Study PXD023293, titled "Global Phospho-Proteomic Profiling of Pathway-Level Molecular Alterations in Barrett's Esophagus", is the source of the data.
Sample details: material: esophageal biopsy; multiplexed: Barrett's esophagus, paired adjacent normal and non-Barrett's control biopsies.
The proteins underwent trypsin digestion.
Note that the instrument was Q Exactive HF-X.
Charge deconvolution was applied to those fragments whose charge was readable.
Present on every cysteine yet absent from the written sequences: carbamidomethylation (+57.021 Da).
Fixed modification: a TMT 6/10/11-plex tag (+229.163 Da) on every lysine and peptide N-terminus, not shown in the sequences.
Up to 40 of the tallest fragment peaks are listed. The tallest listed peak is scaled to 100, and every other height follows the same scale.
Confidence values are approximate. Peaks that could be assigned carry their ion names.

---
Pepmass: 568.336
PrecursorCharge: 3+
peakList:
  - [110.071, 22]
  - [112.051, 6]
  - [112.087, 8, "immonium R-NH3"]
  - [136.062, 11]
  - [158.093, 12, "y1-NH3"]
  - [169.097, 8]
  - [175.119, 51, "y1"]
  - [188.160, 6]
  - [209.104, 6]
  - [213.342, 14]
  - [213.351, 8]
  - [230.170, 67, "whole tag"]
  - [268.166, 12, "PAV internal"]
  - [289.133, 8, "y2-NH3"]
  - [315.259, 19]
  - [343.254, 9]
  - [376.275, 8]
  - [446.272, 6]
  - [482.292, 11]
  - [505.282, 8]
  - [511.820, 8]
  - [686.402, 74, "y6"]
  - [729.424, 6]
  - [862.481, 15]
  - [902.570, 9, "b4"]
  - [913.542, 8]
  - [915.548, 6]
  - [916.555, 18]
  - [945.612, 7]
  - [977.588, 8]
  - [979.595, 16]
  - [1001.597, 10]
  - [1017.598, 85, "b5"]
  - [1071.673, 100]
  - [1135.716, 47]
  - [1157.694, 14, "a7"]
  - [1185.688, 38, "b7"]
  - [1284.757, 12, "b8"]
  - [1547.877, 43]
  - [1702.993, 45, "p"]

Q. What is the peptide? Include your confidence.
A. SKVEDPAVIMR (confidence 99%)

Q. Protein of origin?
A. Rho GTPase-activating protein 25 (ARHGAP25, P42331), residues 323 to 333.

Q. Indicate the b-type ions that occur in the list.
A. b4, b5, b7 and b8.

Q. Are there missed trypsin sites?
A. 1, C-terminal to K2.